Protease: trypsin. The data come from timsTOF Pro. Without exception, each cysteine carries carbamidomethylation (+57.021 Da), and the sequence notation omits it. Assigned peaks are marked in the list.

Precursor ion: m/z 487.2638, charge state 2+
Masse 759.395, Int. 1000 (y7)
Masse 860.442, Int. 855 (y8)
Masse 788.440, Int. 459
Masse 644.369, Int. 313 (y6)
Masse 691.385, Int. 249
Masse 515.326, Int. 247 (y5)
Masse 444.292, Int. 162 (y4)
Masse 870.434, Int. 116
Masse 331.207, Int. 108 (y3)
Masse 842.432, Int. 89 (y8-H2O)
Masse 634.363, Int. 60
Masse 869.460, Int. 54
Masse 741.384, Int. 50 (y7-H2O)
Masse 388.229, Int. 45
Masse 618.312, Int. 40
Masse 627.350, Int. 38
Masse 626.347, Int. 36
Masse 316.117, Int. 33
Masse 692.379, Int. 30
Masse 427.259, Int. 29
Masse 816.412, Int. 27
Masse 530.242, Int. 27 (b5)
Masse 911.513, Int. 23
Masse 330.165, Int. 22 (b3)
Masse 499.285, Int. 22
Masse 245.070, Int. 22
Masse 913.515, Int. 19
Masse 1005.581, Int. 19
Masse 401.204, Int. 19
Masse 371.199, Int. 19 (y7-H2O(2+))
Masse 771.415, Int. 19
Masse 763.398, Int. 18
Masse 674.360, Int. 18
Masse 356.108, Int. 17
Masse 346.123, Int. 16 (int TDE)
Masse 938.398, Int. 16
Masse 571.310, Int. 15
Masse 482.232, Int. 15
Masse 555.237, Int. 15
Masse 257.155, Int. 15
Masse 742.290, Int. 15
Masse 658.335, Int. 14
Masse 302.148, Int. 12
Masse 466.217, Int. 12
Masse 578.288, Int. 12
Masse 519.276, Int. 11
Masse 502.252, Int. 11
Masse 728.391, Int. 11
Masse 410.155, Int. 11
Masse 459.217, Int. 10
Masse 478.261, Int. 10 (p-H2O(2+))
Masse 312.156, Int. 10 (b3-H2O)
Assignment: LTDEAIGVR 0.99
Calculated monoisotopic mass: 972.5240 Da
Precursor error: -11.2 ppm
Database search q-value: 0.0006